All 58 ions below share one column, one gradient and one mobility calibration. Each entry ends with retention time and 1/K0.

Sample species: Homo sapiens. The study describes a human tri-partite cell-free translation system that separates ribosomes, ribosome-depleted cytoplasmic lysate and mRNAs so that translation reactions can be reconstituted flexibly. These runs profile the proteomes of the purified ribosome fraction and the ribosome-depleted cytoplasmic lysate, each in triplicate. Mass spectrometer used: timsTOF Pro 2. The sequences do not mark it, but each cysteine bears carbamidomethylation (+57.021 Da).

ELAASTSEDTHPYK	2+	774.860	21.7	1.049
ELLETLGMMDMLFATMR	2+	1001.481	106.0	1.171
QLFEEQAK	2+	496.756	29.8	0.845
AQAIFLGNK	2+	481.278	44.8	0.795
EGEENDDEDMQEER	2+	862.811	15.9	1.011
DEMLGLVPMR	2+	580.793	83.2	0.882
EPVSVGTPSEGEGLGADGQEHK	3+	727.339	40.2	0.976
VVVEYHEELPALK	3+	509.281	60.9	0.848
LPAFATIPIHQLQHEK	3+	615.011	70.7	0.888
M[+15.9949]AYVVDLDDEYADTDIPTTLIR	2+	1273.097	100.4	1.302
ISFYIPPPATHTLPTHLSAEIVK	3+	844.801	86.7	0.995
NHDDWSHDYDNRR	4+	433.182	14.7	0.732
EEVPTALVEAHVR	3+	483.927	56.7	0.817
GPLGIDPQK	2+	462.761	39.2	0.793
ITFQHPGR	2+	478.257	21.8	0.824
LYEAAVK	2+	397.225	23.2	0.743
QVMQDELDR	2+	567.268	31.0	0.880
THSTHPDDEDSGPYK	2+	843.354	9.5	1.027
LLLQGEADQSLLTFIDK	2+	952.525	104.2	1.173
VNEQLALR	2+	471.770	35.6	0.808
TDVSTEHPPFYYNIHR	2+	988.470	52.5	1.117
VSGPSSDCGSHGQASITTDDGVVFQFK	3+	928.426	70.0	1.000
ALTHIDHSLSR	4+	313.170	21.3	0.698
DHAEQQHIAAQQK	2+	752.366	8.9	1.011
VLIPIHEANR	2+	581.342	44.2	0.917
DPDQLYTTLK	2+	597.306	56.6	0.896
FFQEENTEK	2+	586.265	26.0	0.870
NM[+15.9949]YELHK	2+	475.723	13.3	0.772
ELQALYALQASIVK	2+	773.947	96.9	1.077
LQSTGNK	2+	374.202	3.6	0.707
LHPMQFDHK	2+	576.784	21.2	0.899
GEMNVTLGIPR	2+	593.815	67.5	0.911
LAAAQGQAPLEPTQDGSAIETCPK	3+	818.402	57.1	1.055
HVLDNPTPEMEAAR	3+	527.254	39.7	0.875
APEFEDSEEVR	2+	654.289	35.5	0.947
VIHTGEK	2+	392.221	7.1	0.741
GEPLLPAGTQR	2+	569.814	42.7	0.875
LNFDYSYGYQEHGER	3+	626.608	53.1	0.891
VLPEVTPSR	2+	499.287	40.0	0.823
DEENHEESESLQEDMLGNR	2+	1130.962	49.5	1.209
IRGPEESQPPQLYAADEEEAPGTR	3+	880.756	52.0	0.974
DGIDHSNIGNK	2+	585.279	14.7	0.877
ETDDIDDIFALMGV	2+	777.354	106.7	0.997
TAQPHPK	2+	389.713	3.9	0.719
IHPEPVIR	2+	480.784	26.4	0.869
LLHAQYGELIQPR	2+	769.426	55.7	1.026
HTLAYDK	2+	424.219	11.0	0.790
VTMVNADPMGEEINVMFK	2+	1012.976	96.0	1.192
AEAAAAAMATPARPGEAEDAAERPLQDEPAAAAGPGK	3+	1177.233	54.5	1.170
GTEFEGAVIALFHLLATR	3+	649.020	105.5	0.849
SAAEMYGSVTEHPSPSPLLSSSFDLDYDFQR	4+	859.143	96.9	1.093
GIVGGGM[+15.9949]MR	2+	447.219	24.9	0.783
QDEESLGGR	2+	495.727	13.7	0.808
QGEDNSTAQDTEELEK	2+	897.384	24.6	1.055
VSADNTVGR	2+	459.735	12.0	0.752
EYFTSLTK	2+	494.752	48.6	0.844
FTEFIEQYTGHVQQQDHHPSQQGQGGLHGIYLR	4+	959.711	66.7	1.081
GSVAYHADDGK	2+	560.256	9.8	0.861